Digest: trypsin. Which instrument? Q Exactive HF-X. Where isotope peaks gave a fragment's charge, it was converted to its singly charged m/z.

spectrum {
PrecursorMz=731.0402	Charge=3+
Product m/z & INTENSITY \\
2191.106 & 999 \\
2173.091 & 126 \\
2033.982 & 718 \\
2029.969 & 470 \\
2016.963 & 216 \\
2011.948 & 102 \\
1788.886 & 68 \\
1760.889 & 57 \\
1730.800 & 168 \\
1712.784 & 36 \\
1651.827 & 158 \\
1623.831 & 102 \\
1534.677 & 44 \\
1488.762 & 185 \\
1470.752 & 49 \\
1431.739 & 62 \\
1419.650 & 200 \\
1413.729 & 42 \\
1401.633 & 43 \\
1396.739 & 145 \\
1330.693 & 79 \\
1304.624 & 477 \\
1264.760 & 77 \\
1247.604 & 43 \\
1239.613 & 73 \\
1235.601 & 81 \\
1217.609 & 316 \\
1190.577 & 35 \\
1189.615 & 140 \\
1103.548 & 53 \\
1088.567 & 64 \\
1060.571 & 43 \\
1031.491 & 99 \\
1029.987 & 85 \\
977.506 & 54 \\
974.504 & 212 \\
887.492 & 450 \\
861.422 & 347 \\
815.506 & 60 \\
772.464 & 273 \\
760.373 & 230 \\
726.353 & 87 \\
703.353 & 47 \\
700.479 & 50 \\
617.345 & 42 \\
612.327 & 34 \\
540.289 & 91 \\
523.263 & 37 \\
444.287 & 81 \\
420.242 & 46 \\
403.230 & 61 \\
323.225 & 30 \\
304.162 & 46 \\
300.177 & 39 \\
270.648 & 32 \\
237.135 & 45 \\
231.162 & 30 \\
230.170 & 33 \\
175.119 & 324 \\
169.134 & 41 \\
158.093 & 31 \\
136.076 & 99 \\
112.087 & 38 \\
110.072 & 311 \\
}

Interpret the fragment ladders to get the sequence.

Precursor: m/z 731.0402; charge: 3+; neutral mass: 2190.099 Da.

y ions in order from the C-terminus, measured from water plus a proton (19.018):
y1 175.119: +156.101 = R
y2 304.162: +129.043 = E
y3 403.230: +99.068 = V
y4 540.289: +137.059 = H
y5 703.353: +163.064 = Y
y6 760.373: +57.020 = G
y7 861.422: +101.049 = T
y8 974.504: +113.082 = L/I
y9 1103.548: +129.044 = E
y10 1190.577: +87.029 = S
y11 1247.604: +57.027 = G
y12 1304.624: +57.020 = G
y13 1419.650: +115.026 = D
y14 1534.677: +115.027 = D
y16 1730.800: +196.123 = a gap that fits P + V (order open)
MH+ exceeds the last y ion by 460.31, corresponding to R with the terminal +304.21

We read the b series from the N-terminus, starting from a proton (1.007):
b 772.464: +771.457 = a stretch that the mass alone does not identify
b 887.492: +115.028 = D
b 1088.567: +201.075 = a gap that fits N + S (order open)
b 1217.609: +129.042 = E
b 1330.693: +113.084 = L/I
b 1431.739: +101.046 = T
b 1488.762: +57.023 = G
b 1651.827: +163.065 = Y
b 1788.886: +137.059 = H
The whole peptide (MH+ - H2O) lies 384.21 above the last b ion, matching a stretch that the mass alone does not identify

Result: (+304.21)-R[196.123 Da]DDGGSELTGYHVER, incomplete where a mass is shown. L stands for leucine or isoleucine, which have the same mass.

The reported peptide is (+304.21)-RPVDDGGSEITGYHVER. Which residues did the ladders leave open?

Gap 196.123 -> PV (196.121)
The whole peptide comes to 2190.099 Da, against 2190.099 measured.

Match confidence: firm, 99%
Fragment ions: {"immonium H": 110.072, "immonium R-NH3": 112.087, "immonium Y": 136.076, "y1-NH3": 158.093, "y1": 175.119, "b1++": 231.162, "internal HV": 237.135, "y4++": 270.648, "y2": 304.162, "y3": 403.230, "y4-NH3": 523.263, "y4": 540.289, "y5": 703.353, "y6": 760.373, "b4": 772.464, "y7": 861.422, "b5": 887.492, "y8": 974.504, "a8": 1060.571, "b8": 1088.567, "y9": 1103.548, "a9": 1189.615, "y10": 1190.577, "b9": 1217.609, "y11": 1247.604, "y12": 1304.624, "b10": 1330.693, "y13-H2O": 1401.633, "b11-H2O": 1413.729, "y13": 1419.650, "b11": 1431.739, "b12-H2O": 1470.752, "b12": 1488.762, "y14": 1534.677, "a13": 1623.831, "b13": 1651.827, "y16-H2O": 1712.784, "y16": 1730.800, "a14": 1760.889, "b14": 1788.886, "p": 2191.106}